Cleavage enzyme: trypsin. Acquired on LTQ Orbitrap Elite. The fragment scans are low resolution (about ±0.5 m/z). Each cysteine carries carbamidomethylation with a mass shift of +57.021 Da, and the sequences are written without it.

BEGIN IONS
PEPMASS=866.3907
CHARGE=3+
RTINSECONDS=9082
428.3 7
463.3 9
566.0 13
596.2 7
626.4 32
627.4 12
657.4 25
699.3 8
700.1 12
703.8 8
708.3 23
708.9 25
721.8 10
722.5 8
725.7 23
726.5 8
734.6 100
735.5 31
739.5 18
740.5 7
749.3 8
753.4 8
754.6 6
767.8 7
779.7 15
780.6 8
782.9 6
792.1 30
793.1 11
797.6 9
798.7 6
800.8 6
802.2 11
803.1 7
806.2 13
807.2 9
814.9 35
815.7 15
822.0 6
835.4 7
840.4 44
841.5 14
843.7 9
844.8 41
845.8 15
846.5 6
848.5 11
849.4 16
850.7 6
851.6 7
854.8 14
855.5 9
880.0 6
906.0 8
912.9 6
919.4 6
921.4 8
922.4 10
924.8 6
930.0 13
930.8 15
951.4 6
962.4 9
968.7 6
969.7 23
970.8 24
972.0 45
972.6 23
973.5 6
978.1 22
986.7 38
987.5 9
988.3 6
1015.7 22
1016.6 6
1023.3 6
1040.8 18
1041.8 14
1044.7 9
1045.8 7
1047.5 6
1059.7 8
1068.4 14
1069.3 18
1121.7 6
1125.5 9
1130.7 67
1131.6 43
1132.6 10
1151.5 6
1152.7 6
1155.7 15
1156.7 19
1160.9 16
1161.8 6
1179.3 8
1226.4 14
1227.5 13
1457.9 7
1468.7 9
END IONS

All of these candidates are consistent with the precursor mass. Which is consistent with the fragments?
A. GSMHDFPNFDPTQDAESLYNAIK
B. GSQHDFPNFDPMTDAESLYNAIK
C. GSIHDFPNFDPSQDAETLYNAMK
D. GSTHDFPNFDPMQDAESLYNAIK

Choose C, GSIHDFPNFDPSQDAETLYNAMK.

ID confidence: 0.99
Fragment matches: {"y4": 463.3, "b10 2+": 566.0, "y5": 626.4, "y5 isotope": 627.4, "b6": 657.4, "y13-H2O 2+": 725.7, "y13 2+": 734.6, "y6": 739.5, "y6 isotope": 740.5, "b14 2+": 779.7, "y14 2+": 792.1, "b15-H2O 2+": 806.2, "b15 2+": 814.9, "y7": 840.4, "y7 isotope": 841.5, "b8-NH3": 851.6, "b17 2+": 930.0, "y8": 969.7, "b18 2+": 986.7, "b9": 1015.7, "b9 isotope": 1016.6, "y9": 1040.8, "y9 isotope": 1041.8, "y18 2+": 1044.7, "b19 2+": 1068.4, "b20 2+": 1125.5, "b10": 1130.7, "b10 isotope": 1131.6, "y10": 1155.7, "b21 2+": 1160.9, "b22 2+": 1226.4}